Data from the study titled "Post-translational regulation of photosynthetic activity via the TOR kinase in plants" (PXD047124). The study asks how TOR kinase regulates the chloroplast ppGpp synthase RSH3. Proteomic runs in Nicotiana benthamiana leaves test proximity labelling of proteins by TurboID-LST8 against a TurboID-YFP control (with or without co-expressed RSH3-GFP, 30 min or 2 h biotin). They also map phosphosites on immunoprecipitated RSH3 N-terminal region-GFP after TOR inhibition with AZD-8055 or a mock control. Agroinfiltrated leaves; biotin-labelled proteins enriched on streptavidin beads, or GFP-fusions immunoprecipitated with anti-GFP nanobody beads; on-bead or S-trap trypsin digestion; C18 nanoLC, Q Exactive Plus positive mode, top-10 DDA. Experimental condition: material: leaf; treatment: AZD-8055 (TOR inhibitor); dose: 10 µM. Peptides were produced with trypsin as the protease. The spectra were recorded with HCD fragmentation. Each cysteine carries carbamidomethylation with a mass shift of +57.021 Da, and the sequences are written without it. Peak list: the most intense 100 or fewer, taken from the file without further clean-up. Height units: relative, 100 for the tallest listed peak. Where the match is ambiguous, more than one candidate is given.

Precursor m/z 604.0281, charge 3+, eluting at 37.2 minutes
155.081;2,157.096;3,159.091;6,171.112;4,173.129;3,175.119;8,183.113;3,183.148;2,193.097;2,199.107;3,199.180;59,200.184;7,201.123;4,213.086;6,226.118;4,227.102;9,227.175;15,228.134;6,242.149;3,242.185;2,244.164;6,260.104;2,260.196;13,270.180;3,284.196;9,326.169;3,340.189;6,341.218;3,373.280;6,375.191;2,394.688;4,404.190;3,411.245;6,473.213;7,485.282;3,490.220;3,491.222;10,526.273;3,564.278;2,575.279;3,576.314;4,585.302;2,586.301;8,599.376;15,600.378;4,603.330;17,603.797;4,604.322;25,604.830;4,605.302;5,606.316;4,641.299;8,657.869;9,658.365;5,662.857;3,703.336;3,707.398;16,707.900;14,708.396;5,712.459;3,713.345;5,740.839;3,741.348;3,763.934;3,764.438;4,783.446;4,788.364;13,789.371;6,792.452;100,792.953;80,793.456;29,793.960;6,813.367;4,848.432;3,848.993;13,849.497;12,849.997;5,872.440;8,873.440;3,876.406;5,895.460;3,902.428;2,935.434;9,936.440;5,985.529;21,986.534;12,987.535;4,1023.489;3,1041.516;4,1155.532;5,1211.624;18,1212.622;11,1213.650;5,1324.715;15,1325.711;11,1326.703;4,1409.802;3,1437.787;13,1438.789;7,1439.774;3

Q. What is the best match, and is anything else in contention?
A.
1) LIGLVTSREEIPELLK - 99%

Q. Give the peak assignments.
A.
171.112	IG internal
173.129	VT-CO internal
183.113	VT-H2O internal
199.107	PE-CO internal
199.180	a2
200.184	a2 iso1
201.123	VT internal
227.102	PE internal
227.175	b2
242.185	y2-H2O
260.196	y2
270.180	GLV internal
284.196	b3
340.189	EIP internal
373.280	y3
599.376	y5
600.378	y5 iso1
657.869	y11(2+)
658.365	y11(2+) iso1
707.398	y12(2+)
707.900	y12(2+) iso1
708.396	y12(2+) iso2
712.459	y6
763.934	y13(2+)
764.438	y13(2+) iso1
783.446	y14-H2O(2+)
792.452	y14(2+)
792.953	y14(2+) iso1
793.456	y14(2+) iso2
793.960	y14(2+) iso3
848.993	y15(2+)
849.497	y15(2+) iso1
849.997	y15(2+) iso2
1409.802	a13
1437.787	b13
1438.789	b13 iso1

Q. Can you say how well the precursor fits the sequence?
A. A theoretical m/z of 604.0277 puts the error at +0.7 ppm.

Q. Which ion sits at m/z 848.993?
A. Ion y15(2+) is the peak at m/z 848.993: the last 15 residues (IGLVTSREEIPELLK), charge 2+.

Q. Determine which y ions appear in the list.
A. y2, y3, y5, y6, y11, y12, y13, y14 and y15.